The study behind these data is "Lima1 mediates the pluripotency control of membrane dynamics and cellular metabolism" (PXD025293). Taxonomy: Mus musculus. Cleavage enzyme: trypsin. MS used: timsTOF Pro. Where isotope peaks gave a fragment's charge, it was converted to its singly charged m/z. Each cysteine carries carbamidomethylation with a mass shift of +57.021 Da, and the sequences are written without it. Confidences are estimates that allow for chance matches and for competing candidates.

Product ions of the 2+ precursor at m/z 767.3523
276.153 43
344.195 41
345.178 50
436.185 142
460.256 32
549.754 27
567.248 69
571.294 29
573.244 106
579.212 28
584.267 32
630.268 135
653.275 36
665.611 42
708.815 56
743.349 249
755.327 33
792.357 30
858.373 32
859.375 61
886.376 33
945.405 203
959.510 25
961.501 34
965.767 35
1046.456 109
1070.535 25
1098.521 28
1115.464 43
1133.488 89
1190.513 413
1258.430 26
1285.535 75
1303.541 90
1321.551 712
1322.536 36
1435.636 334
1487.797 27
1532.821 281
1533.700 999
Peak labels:
m/z 276.153: y2 +EK
m/z 436.185: y3 +C
m/z 573.244: y4 +H
m/z 630.268: y5 +G
m/z 743.349: y6 +L
m/z 858.373: y7 +D
m/z 945.405: y8 +S
m/z 1046.456: y9 +T
m/z 1133.488: y10 +S
m/z 567.248: y10^2
m/z 1190.513: y11 +G
m/z 1321.551: y12 +M
m/z 1098.521: b11
m/z 1303.541: y12-H2O
m/z 708.815: y13-H2O^2
m/z 571.294: b6-H2O
m/z 1070.535: a11
m/z 1533.700: prec
First choice: VLMGSTSDLGHCEK (firm, 99%)
Formula: C62H104N18O23S2
Calculated mass: 1532.6963 Da
Mass error: -4.1 ppm
Backbone bonds with an ion: 11 of 13
From protein: Bifunctional phosphoribosylaminoimidazole carboxylase/phosphoribosylaminoimidazole succinocarboxamide synthetase (Paics, Q9DCL9)
Species: Mus musculus
Observed mass: 1532.690 Da
Peptide ends: one end was not made by the enzyme